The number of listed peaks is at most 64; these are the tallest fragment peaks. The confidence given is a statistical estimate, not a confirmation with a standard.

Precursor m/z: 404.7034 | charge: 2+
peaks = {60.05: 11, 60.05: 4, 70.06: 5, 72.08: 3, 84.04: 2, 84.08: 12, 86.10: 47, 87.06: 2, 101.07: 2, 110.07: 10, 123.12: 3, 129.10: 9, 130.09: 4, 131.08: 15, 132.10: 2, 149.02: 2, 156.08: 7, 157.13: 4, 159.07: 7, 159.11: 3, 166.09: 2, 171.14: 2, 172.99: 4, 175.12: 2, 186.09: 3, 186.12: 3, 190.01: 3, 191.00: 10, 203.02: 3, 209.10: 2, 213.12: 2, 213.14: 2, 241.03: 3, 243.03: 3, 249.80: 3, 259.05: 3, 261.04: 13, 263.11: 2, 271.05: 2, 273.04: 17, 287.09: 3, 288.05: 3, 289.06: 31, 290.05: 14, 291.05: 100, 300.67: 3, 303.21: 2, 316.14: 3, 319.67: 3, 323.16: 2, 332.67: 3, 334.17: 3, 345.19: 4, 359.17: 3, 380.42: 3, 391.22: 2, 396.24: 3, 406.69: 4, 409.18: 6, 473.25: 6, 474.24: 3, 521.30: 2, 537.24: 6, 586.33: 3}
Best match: SAIQSM[Oxidation]R
Match probability: 35%
Next best: something else [65%]
Assignments: 60.05 (imm S); 84.04 (imm Q-NH3); 86.10 (imm L/I); 101.07 (imm Q); 131.08 (a2); 159.07 (b2); 175.12 (y1); 345.19 (y3-CH4SO); 409.18 (y3); 473.25 (y4-CH4SO); 537.24 (y4); 586.33 (y5-CH4SO)

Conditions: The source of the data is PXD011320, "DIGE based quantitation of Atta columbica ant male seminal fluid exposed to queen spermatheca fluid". Proteins were cut into peptides with trypsin. Acquisition was done on 6550 iFunnel Q-TOF LC/MS.